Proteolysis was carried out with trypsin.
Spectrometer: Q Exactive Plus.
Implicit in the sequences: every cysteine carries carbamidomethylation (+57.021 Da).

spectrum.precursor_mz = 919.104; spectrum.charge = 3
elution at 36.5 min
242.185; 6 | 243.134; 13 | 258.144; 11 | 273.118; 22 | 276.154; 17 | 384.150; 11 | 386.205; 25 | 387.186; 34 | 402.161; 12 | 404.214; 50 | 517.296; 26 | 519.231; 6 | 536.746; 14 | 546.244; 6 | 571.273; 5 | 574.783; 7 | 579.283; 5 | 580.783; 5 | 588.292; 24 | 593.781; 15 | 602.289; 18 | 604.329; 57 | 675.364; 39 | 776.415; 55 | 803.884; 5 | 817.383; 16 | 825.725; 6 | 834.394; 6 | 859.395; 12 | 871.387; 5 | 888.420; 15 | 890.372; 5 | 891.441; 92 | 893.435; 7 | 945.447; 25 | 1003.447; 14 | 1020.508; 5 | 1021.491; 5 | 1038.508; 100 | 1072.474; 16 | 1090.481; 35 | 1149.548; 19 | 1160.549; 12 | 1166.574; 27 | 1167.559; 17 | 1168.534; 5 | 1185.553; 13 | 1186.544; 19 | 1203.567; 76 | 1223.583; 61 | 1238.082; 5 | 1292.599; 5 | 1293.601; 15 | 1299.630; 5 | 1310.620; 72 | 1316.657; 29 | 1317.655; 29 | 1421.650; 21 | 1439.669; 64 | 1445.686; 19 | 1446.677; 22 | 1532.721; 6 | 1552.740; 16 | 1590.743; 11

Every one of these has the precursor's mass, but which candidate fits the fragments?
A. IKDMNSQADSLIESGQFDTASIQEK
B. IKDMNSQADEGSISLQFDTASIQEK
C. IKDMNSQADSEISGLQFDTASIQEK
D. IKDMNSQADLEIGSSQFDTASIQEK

Choice A (IKDMNSQADSLIESGQFDTASIQEK). Matched b and y ions: 24 for A, 15 for B, 16 for C and 15 for D.

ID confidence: near certain
Fragment assignments: b2 at 242.185, internal IE at 243.134, y2-H2O at 258.144, internal SGQ at 273.118, y2 at 276.154, y3-H2O at 386.205, y3-NH3 at 387.186, internal SQAD at 402.161, y3 at 404.214, y4 at 517.296, b10-H2O(2+) at 536.746, y10-H2O(2+) at 574.783, b5 at 602.289, y5 at 604.329, y6 at 675.364, y7 at 776.415, b7 at 817.383, b16(2+) at 859.395, b8-NH3 at 871.387, b8 at 888.420, y8 at 891.441, b9 at 1003.447, y9-H2O at 1020.508, y9-NH3 at 1021.491, y9 at 1038.508, b10-H2O at 1072.474, b10 at 1090.481, y10-NH3 at 1149.548, y10 at 1166.574, b22-H2O(2+) at 1167.559, b11-H2O at 1185.553, b11-NH3 at 1186.544, b11 at 1203.567, y11 at 1223.583, y12-H2O at 1292.599, y12-NH3 at 1293.601, b12-NH3 at 1299.630, y12 at 1310.620, b12 at 1316.657, b12+i at 1317.655, y13-H2O at 1421.650, y13 at 1439.669, b13 at 1445.686, b13+i at 1446.677, b14 at 1532.721, y14 at 1552.740